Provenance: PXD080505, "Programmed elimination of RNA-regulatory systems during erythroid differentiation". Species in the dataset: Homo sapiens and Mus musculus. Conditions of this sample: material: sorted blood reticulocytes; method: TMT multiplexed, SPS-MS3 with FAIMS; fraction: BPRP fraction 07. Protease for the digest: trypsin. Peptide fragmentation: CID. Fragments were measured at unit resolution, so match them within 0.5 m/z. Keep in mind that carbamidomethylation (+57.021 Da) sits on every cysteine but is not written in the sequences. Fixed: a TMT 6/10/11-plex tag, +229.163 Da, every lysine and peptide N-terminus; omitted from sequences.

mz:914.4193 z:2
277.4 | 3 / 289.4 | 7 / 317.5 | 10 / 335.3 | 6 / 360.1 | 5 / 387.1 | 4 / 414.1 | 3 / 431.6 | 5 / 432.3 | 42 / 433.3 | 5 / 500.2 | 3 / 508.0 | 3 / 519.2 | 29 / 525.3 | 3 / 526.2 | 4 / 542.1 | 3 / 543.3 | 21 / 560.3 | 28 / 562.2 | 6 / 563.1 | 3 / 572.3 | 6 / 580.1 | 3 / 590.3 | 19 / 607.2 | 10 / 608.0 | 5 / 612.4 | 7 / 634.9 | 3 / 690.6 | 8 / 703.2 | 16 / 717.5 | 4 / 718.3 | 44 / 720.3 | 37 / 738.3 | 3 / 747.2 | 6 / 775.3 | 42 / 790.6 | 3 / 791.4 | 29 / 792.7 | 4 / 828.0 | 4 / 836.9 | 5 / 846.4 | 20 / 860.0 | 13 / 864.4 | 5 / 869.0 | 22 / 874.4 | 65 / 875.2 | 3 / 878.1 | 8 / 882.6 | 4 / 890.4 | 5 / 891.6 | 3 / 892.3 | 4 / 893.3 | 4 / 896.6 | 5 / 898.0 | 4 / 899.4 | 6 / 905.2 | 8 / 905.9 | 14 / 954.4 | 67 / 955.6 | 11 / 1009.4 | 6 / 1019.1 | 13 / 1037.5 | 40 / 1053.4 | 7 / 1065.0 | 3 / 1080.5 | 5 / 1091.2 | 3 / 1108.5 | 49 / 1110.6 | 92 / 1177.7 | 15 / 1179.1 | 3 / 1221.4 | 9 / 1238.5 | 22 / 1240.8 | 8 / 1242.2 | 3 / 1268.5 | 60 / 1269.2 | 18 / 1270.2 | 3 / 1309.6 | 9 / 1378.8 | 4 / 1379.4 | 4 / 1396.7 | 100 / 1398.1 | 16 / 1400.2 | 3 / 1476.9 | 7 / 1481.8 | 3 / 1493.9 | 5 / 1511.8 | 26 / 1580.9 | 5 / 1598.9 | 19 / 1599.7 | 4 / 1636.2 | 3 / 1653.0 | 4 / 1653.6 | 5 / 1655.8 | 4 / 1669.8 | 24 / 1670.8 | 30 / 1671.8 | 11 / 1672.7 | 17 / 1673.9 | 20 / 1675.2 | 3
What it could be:
1) SDSAQGVYACPQCR (99%)
PTMs: only the fixed ones; Molecular formula: C71[13C]4H119N22[15N]O26S2; Calculated monoisotopic mass: 1826.8243 Da; Intensity explained: 66%; Bonds covered: 12 of 13; Measured neutral mass: 1826.824 Da; Order not fixed by the main ion series: P11-Q12
Annotation: 1396.7 y12; 1110.6 y9; 954.4 y7; 874.4 b7; 1268.5 b10; 1108.5 b9; 718.3 b5; 432.3 b2; 775.3 b6; 1037.5 b8; 720.3 y5; 791.4 y6; 519.2 b3; 560.3 y4; 1511.8 y13; 1238.5 y10; 543.3 y4-NH3; 846.4 a7; 590.3 b4; 703.2 y5-NH3; 955.6 y7 13C; 1309.6 y11; 1053.4 y8; 289.4 a1; 562.2 a4; 335.3 y2; 572.3 b4-H2O; 1653.6 b13; 1493.9 b12; 433.3 b2 13C; 1378.8 y12-H2O; 875.2 b7 13C